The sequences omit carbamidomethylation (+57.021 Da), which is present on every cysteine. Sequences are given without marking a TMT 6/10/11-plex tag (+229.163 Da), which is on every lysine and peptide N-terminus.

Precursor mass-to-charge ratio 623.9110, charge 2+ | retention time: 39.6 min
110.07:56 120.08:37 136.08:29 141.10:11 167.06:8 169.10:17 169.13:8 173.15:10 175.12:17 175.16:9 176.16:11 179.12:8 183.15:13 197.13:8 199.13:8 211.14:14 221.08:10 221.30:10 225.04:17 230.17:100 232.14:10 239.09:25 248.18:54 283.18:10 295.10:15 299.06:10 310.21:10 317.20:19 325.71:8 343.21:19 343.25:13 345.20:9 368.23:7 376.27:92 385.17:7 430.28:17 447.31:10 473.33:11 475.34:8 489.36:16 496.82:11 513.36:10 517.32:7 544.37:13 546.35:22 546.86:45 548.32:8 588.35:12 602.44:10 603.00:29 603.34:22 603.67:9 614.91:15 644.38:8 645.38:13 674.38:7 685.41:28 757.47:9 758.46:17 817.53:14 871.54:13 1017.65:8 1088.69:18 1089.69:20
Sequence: SISQLIK (secure)
Molecular formula: C51[13C]8H105N11[15N]2O15
Calculated mass: 1245.8062 Da
Cleavages seen: 6 of 6
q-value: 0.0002
Measured neutral mass: 1245.807 Da
Order not shown by the fragments: none
Annotated peaks: y1 (376.27) | y2 (489.36) | y3 (602.44) | y5 (817.53) | b1 (317.20) | b2 (430.28) | b3 (517.32) | b4 (645.38) | b5 (758.46) | b6 (871.54) | precursor-H2O 2+ (614.91) | tag ion (230.17)

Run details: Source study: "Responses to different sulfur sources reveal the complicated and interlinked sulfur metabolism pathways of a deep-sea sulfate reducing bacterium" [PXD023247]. The material is from Oceanidesulfovibrio marinus. Recorded for this sample: run type: fraction series; strain: CS1; material: cells. Proteolysis: trypsin. How were the spectra acquired? On Q Exactive Plus, using HCD.